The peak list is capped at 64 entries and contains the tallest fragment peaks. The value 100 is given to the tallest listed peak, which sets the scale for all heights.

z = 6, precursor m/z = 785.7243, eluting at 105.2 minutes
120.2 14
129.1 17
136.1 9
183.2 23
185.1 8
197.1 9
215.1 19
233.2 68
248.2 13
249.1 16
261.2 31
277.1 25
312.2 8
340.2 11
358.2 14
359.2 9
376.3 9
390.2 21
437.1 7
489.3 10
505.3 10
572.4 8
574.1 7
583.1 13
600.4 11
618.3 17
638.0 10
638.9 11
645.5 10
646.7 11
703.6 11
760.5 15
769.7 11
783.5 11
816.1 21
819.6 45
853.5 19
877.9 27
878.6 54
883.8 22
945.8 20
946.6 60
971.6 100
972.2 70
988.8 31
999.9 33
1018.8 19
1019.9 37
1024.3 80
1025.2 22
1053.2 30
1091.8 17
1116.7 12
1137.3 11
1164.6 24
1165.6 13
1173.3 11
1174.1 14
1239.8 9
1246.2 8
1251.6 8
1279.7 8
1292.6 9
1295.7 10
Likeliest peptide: LFELDPLTGEWHYKFSDTRPWDPLNDMIQFEKDGVIQTK (confidence 90%)
PTMs: none
Precursor mass error: +1.6 ppm
Explained intensity: 32%
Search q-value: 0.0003
Protein match: Oxysterol-binding protein-related protein 8 (Osbpl8, B9EJ86)
Ion assignments: imm F 120.2, y1-H2O 129.1, imm Y 136.1, a2 233.2, y2 248.2, b2 261.2, y3-H2O or b6++ 358.2, y3 376.3, b3 390.2, y4 489.3, y10-H2O++ 574.1, y10++ 583.1, b5-H2O 600.4, b5 618.3, y6 645.5, y12++ 703.6, y7 760.5, y22+++ 877.9, y15++ 883.8, y17++ 988.8, y28+++ 1137.3, y10 1164.6, y10 13C 1165.6, y11 1292.6

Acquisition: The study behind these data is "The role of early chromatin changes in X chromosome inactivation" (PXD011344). This one is from Mus musculus. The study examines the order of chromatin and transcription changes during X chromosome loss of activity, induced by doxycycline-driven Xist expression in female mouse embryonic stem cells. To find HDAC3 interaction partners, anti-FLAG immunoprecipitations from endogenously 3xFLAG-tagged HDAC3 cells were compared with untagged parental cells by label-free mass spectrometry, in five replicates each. Digest: trypsin. Spectra were recorded on Orbitrap Fusion using HCD fragmentation. Fragment m/z values are accurate only to about 0.5.